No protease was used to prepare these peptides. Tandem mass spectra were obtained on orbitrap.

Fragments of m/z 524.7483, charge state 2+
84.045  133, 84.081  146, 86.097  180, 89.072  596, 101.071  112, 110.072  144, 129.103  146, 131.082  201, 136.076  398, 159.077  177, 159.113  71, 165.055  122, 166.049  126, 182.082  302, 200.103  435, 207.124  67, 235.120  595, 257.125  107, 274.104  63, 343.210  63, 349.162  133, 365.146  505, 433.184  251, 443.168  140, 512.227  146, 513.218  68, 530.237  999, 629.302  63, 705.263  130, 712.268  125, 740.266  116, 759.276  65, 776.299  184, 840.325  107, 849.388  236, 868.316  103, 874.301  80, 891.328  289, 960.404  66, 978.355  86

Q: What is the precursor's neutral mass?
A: 1047.482 Da, from (m/z − 1.00728) × 2.

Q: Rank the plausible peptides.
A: AQGYVPHNY 0.99

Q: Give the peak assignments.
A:
  84.045 immonium Q-17
  101.071 immonium Q
  110.072 immonium H
  136.076 immonium Y
  182.082 y1
  200.103 b2
  257.125 b3
  349.162 PHN internal
  433.184 y3
  512.227 y4-18
  530.237 y4
  629.302 y5
  849.388 y7

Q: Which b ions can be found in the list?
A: b2 and b3.

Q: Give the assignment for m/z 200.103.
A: The ion observed at m/z 200.103 is b2. It represents the first 2 residues (AQ), charge 1+.